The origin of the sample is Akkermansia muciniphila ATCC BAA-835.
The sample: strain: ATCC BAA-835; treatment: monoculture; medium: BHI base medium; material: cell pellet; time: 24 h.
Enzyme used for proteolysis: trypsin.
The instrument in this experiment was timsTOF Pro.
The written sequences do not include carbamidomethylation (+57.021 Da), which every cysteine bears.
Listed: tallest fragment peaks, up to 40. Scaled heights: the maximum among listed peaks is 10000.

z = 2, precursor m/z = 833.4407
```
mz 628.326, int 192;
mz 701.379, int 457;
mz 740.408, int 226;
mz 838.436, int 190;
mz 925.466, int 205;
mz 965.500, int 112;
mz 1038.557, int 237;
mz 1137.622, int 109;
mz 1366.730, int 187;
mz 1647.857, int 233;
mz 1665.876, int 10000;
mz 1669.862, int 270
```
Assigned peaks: y(7) = 701.38, y(8) = 838.44, y(9) = 925.47, y(10) = 1038.56, y(11) = 1137.62, y(13) = 1366.73, y(14)^2 = 740.41, b(6) = 628.33, b(9) = 965.50, prec = 1665.88
Sequences that fit:
#1 GELTQVLSHPTGGIEK (90%)
Formula: C72H120N20O25 | Calculated monoisotopic mass: 1664.8733 Da | Precursor error: -3.9 ppm | Bonds covered: 7 of 15 | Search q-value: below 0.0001 | From protein: Pseudouridine synthase (Amuc_0242, B2UMD6) | Neutral mass: 1664.867 Da | Residues the ladder does not order: G1-E2, T4-Q5, P10-K16